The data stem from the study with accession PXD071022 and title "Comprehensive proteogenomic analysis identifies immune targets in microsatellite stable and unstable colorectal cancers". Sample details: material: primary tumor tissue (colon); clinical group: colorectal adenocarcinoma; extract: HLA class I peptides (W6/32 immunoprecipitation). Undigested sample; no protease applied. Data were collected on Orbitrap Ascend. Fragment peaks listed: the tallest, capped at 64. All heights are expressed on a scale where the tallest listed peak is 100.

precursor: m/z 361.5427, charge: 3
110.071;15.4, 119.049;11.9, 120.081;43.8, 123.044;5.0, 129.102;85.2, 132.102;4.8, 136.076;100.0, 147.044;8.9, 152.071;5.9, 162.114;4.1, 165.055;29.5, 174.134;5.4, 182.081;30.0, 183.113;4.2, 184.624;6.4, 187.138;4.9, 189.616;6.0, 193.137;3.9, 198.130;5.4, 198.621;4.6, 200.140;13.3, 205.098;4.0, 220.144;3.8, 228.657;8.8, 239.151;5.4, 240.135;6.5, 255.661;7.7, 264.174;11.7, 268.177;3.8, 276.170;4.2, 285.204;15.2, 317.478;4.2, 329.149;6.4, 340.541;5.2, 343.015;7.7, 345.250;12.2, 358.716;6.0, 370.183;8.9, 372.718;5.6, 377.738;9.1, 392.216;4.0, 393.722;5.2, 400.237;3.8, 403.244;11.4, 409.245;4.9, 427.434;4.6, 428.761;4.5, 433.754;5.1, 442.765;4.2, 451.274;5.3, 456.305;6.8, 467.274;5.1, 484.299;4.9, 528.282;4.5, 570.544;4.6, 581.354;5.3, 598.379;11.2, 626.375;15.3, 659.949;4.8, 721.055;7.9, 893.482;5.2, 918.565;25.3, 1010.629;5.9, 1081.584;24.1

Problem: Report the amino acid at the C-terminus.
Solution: Y, tyrosine.

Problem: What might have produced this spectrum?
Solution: RKQAAAKFY (very high)

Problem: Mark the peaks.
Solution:
m/z 120.08: imm(F)
m/z 136.08: imm(Y)
m/z 182.08: y(1)
m/z 198.13: b(3)-H2O^2
m/z 198.62: b(3)-NH3^2
m/z 268.18: b(2)-NH3
m/z 285.20: b(2)
m/z 329.15: y(2)
m/z 377.74: b(7)^2
m/z 442.77: b(8)-NH3^2
m/z 451.27: b(8)^2
m/z 456.31: a(4)
m/z 467.27: b(4)-NH3
m/z 484.30: b(4)
m/z 528.28: y(4)
m/z 598.38: a(6)
m/z 626.38: b(6)

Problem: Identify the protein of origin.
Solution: Double-strand-break repair protein rad21-like protein 1 (RAD21L1, Q9H4I0), residues 515 to 523; it is shared, with other genes numbering 1.

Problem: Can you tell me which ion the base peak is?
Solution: The m/z 136.076 peak is imm(Y), meaning the immonium ion of tyrosine.

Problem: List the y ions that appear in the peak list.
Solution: y1, y2 and y4.